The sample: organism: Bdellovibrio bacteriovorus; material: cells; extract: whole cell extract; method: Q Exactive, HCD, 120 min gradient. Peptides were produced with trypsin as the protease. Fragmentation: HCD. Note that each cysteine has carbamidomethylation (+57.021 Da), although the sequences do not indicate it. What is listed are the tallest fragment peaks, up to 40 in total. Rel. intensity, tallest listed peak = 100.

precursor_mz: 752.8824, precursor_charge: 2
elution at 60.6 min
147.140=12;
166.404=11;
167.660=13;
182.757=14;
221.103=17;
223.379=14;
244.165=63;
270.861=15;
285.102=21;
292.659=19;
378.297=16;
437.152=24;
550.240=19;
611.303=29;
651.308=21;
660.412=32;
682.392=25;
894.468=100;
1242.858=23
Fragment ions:
m/z 244.165: y2
m/z 894.468: y8
m/z 285.102: b2
m/z 611.303: b5
m/z 221.103: b2-CH4SO
m/z 651.308: internal PPNDLN
Rank 1: HM(+15.99)VNLPPNDLNPK (90%)
Calculated monoisotopic mass: 1503.7504 Da
Mass error: -0.1 ppm
Intensity explained: 51%
Protein match: Aminopeptidase (B9G79_06505, A0A1Z3N6X9)
Precursor neutral mass: 1503.750 Da
Residues the ladder does not order: H1-M2, V3-L5, P6-N11, P12-K13